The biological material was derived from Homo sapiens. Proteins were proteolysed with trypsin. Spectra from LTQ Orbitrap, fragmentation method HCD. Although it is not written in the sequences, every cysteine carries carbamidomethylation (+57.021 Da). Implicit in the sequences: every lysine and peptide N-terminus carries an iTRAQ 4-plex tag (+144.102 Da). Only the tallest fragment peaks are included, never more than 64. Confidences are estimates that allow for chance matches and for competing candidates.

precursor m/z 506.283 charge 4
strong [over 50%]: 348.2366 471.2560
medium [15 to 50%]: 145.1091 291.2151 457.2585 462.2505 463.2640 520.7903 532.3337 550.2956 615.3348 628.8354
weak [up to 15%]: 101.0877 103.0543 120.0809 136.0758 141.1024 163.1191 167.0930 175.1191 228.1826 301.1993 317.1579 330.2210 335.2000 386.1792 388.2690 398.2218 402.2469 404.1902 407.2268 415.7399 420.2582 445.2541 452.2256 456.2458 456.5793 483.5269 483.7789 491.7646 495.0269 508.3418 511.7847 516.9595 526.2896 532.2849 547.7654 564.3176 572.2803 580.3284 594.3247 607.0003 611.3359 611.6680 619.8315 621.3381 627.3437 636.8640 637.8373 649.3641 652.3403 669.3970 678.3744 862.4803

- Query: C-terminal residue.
  Lysine, symbol K.

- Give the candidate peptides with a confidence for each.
  KDHSGQVFSVVSN[+0.9840]GK (confidence 99%)

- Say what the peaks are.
  120.0809 (F immonium); 145.1091 (cleaved tag); 291.2151 (y1); 335.2000 (b3^2); 348.2366 (y2); 398.2218 (b5-H2O^2); 407.2268 (b5^2); 445.2541 (y3-H2O); 462.2505 (b6-H2O^2); 463.2640 (y3); 471.2560 (b6^2); 511.7847 (b7-H2O^2); 520.7903 (b7^2); 532.2849 (y4-H2O); 532.3337 (b2); 550.2956 (y4); 594.3247 (b8^2); 628.8354 (b9-H2O^2); 637.8373 (b9^2); 649.3641 (y5); 669.3970 (b3); 678.3744 (b10-H2O^2)

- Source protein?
  Thrombospondin-1 (THBS1, P07996), residues 110 to 124.